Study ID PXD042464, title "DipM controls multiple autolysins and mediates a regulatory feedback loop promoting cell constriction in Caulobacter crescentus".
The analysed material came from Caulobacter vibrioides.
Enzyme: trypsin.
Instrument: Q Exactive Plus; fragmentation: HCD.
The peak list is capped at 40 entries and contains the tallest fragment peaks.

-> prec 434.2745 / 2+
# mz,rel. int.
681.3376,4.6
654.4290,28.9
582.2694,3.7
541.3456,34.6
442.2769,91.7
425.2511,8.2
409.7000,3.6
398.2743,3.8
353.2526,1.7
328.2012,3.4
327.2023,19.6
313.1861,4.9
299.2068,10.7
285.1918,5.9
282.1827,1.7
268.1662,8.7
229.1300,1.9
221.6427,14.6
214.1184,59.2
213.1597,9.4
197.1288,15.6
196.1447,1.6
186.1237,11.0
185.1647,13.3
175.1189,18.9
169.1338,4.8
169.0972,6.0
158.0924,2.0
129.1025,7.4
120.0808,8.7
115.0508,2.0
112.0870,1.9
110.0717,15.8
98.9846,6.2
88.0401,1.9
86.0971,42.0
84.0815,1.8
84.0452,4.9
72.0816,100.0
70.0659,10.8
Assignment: GGVLVPVAR
Probability: 99%
Modifications: none
Molecular formula: C39H70N12O10
Calculated mass: 866.5338 Da
Mass error: +0.8 ppm
Share of listed intensity explained: 86%
Bond coverage: 5 of 8
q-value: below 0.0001
From protein: Signal recognition particle receptor FtsY (ftsY, A0A0H3CEE0)
Position in protein: 270-278
Taxon: Caulobacter vibrioides
Order not fixed by the main ion series: P6-A8
Fragment assignments: [(72.0816, "imm. V"), (442.2769, "y4"), (214.1184, "b3"), (86.0971, "imm. L/I"), (541.3456, "y5"), (654.4290, "y6"), (327.2023, "b4"), (175.1189, "y1"), (197.1288, "int. VP"), (221.6427, "y4²⁺"), (185.1647, "int. VL-CO"), (186.1237, "a3"), (70.0659, "imm. P"), (299.2068, "a4"), (213.1597, "int. VL"), (268.1662, "int. PVA"), (425.2511, "y4-NH3"), (169.1338, "int. VP-CO"), (328.2012, "y3-NH3"), (158.0924, "y1-NH3"), (115.0508, "b2"), (112.0870, "imm. R-NH3"), (229.1300, "y2-NH3")]